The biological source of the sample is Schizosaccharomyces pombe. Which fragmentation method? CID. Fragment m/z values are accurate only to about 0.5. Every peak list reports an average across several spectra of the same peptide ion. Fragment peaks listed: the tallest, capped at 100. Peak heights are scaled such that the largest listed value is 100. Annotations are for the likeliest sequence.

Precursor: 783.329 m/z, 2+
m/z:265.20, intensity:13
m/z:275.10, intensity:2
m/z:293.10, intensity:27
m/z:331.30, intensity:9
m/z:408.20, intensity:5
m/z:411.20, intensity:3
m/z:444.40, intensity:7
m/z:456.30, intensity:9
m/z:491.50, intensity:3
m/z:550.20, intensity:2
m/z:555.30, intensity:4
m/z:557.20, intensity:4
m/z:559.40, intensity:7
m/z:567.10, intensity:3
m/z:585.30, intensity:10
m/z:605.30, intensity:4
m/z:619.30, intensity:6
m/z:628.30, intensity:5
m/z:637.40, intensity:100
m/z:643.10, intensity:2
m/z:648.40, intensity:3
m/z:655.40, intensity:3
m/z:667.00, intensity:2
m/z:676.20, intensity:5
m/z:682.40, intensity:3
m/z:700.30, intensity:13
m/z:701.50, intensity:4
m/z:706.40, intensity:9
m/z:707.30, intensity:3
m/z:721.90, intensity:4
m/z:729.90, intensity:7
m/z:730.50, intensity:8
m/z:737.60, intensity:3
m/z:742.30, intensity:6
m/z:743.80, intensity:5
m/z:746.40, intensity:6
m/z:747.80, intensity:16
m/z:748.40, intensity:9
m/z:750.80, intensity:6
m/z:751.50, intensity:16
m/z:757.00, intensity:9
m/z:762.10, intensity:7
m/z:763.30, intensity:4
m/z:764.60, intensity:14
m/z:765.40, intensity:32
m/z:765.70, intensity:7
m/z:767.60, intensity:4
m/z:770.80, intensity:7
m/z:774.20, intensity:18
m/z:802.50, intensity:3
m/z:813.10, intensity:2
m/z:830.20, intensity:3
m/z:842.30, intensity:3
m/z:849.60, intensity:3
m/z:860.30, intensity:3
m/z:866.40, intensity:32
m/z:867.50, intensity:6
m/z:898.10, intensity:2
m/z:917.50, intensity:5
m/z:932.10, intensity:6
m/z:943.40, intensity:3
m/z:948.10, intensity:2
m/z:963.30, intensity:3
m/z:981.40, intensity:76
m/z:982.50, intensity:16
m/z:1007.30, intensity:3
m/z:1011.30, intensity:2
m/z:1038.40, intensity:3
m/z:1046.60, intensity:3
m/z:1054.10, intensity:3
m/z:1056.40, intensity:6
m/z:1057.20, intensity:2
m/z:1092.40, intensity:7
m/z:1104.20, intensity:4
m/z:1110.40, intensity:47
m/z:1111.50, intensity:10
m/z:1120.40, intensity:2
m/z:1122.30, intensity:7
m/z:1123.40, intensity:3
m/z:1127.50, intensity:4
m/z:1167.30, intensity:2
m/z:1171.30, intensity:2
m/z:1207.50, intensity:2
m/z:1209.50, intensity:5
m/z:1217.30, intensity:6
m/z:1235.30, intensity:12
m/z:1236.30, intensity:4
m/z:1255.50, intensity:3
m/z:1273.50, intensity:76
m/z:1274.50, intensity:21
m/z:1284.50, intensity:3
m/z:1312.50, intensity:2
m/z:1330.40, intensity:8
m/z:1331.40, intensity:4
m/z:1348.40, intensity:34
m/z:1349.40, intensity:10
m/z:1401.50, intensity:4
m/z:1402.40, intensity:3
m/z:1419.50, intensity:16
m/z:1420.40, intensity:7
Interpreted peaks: a2 (265.20) | b2-H2O (275.10) | b2 (293.10) | y3 (331.30) | y4 (444.40) | b3 (456.30) | a4 (557.20) | y5 (559.40) | b4-H2O (567.10) | b4 (585.30) | y10++ (637.40) | b5 (700.30) | y6 (706.40) | y6 13C (707.30) | parent-H2O++ (774.20) | b6-H2O (842.30) | b6 (860.30) | y7 (866.40) | y7 13C (867.50) | y8 (981.40) | y8 13C (982.50) | b7 (1007.30) | y9-H2O (1092.40) | y9 (1110.40) | y9 13C (1111.50) | b8 (1122.30) | b8 13C (1123.40) | b9-H2O (1217.30) | b9 (1235.30) | b9 13C (1236.30) | y10-H2O (1255.50) | y10 (1273.50) | y10 13C (1274.50) | b10-H2O (1330.40) | b10-H2O 13C (1331.40) | b10 (1348.40) | b10 13C (1349.40) | b11-H2O (1401.50) | b11-H2O 13C (1402.40) | b11 (1419.50) | b11 13C (1420.40)
Leading candidate: YEYEDC(cam)M(ox)DLIAK
Confidence in the match: confident
Mods: carbamidomethylation on C6 and oxidation on M7
Formula: C67H100N14O25S2
Theoretical neutral mass: 1564.6425 Da
Share of listed intensity explained: 68%
Protein: Probable citrate synthase, mitochondrial (cit1, Q10306)
Location: 216-227
Order not shown by the fragments: Y1-E2